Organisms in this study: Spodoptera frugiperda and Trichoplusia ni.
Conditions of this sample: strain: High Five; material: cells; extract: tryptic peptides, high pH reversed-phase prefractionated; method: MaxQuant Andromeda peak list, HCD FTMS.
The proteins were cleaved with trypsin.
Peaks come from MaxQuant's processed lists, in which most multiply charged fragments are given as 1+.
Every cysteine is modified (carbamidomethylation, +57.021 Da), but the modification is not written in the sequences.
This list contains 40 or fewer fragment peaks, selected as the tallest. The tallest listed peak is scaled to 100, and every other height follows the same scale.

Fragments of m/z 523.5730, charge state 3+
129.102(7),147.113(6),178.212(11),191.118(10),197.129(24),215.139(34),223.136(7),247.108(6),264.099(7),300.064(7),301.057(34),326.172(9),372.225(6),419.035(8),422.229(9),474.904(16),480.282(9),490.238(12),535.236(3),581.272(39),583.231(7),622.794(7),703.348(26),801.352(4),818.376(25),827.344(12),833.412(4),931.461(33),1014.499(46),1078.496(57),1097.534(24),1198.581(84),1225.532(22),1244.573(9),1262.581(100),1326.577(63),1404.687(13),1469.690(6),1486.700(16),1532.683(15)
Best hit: ELTM[+15.9949]M[+15.9949]IDEENRR
ID confidence: 0.99
PTMs: oxidation on M4 and oxidation on M5 | Monoisotopic mass: 1567.6970 Da | Share of listed intensity explained: 51% | Neutral mass: 1567.697 Da
Labelled peaks:
223.14 → y3 2+
703.35 → y5
818.38 → y6
931.46 → y7
1078.50 → y8
1225.53 → y9
1326.58 → y10
801.35 → y6-NH3
1014.50 → y8-CH4SO
1262.58 → y10-CH4SO
326.17 → b3-H2O
215.14 → a2